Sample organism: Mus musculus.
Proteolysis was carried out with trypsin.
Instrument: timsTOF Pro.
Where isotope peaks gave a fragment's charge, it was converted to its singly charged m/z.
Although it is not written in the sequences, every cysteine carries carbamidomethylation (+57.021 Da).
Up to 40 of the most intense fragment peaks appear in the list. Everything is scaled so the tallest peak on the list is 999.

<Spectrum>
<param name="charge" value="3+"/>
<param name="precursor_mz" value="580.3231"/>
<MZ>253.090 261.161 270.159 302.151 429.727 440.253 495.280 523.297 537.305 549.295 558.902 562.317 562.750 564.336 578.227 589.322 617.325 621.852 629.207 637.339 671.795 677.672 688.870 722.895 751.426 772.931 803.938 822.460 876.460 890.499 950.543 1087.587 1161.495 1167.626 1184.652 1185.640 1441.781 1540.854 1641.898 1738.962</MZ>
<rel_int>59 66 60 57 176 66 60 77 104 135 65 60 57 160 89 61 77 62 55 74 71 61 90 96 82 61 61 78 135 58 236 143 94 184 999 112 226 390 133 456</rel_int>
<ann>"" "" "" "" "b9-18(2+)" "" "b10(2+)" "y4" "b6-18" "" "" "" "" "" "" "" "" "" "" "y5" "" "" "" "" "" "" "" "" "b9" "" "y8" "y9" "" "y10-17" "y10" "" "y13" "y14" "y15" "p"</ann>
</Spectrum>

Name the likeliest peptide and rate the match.
PTVASVPHSIINGYKR
Chance of being right: 99%

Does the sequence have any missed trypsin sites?
The sequence shows 1: after K15.

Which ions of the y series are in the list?
y4, y5, y8, y9, y10, y13, y14 and y15.

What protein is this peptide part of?
Large ribosomal subunit protein uL10 (Rplp0, P14869), residues 232 to 247.

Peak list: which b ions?
b9 and b10.